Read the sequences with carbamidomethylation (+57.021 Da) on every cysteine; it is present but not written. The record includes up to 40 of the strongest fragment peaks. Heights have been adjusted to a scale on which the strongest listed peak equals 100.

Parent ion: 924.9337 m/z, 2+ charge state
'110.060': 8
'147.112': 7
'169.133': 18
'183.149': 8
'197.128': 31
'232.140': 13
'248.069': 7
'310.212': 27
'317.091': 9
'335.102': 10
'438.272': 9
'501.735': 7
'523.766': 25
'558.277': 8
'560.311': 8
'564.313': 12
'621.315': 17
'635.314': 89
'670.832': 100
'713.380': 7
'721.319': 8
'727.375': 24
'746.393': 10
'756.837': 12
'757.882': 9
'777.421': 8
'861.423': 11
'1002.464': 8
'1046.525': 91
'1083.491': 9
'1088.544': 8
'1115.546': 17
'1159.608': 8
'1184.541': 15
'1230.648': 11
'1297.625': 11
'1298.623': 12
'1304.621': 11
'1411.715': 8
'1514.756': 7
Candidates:
1. CSSPLSENIDWTNIGR: 0.90
Precursor mass error: +3.0 ppm
Bond coverage: 8 of 15
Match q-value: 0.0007
Measured neutral mass: 1847.853 Da
Specificity: one end was not made by the enzyme
Order not shown by the fragments: C1-S2, P4-L5, S6-E7, N8-I9, T12-I14, G15-R16
Annotated peaks: 232.140 y2; 861.423 y7; 1304.621 y11; 335.102 b3; 746.393 y6; 317.091 b3-H2O; 757.882 y13²⁺; 1088.544 y9; 560.311 y5; 248.069 b2; 1514.756 y13

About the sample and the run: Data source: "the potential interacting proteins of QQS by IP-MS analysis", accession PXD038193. Sample source (organism): Arabidopsis thaliana. Sample conditions: material: anthers; time: flower stage 12-15; genotype: QQS overexpression (35S:QQS-Flag); extract: anti-FLAG immunoprecipitation. enzyme=trypsin. Precursors were fragmented using HCD; instrument: LTQ.